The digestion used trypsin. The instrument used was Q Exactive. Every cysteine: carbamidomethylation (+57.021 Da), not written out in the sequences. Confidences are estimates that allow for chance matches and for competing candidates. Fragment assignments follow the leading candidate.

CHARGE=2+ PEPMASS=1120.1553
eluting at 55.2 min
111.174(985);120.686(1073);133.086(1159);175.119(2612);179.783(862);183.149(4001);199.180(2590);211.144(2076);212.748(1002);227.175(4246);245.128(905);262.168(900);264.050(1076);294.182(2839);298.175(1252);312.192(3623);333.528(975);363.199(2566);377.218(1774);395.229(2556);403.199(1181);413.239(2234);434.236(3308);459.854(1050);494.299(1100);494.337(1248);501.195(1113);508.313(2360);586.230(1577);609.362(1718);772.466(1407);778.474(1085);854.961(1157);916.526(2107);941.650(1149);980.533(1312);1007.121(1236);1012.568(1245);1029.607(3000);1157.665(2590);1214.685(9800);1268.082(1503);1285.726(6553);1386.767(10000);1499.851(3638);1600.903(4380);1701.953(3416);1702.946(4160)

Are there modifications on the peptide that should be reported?
None to report.

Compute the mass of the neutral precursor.
Result 2238.296 Da; calc: (m/z − 1.00728) × 2.

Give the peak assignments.
mz,ion
1386.77,y13
1214.69,y11
1285.73,y12
1600.90,y15
227.18,b2
1702.95,y16 isotope
183.15,internal PL-CO
1499.85,y14
312.19,internal LTP
1701.95,y16
434.24,y4
1029.61,y9
294.18,internal LTP-H2O
175.12,y1
199.18,a2
1157.67,y10
363.20,y3
413.24,internal TPLT
916.53,y8
211.14,internal PL

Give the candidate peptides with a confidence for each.
LLTPLTTLTAGQIQQLLASTR
Probability correct: 99%
Runners-up: none found

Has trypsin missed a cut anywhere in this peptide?
Zero missed sites.